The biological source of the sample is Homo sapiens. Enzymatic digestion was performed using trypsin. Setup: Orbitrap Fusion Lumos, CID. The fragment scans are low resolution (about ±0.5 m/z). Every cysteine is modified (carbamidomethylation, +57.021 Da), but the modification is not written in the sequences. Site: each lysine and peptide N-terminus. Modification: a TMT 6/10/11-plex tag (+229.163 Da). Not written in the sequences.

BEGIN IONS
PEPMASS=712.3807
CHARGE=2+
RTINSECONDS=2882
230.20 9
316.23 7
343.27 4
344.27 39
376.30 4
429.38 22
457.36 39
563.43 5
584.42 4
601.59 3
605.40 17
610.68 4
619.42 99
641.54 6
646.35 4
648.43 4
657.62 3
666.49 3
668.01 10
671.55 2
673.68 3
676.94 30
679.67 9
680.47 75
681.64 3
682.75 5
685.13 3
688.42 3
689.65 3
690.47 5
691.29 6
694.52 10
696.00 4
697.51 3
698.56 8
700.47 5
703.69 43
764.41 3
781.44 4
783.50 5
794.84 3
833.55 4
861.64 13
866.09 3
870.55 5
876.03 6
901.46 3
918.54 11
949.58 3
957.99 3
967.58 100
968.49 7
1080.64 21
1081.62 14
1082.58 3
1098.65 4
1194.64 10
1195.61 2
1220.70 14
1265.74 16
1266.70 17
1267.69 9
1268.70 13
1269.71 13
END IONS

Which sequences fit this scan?
1) NLPSGYGYRPA (confidence 99%)

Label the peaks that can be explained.
a1: 316.23
y3: 343.27
b1: 344.27
a2: 429.38
b2: 457.36
y5: 563.43
b9++: 619.42
b4: 641.54
b10++: 668.01
b5-H2O: 680.47
b5-H2O iso1: 681.64
b5: 698.56
parent-H2O++: 703.69
y7: 783.50
a6: 833.55
b6: 861.64
y8: 870.55
b7-NH3: 901.46
b7: 918.54
y9-H2O: 949.58
y9: 967.58
y9 iso1: 968.49
y10: 1080.64
b9-NH3: 1220.70

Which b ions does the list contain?
b1, b2, b4, b5, b6, b7, b9 and b10.

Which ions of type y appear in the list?
y3, y5, y7, y8, y9 and y10.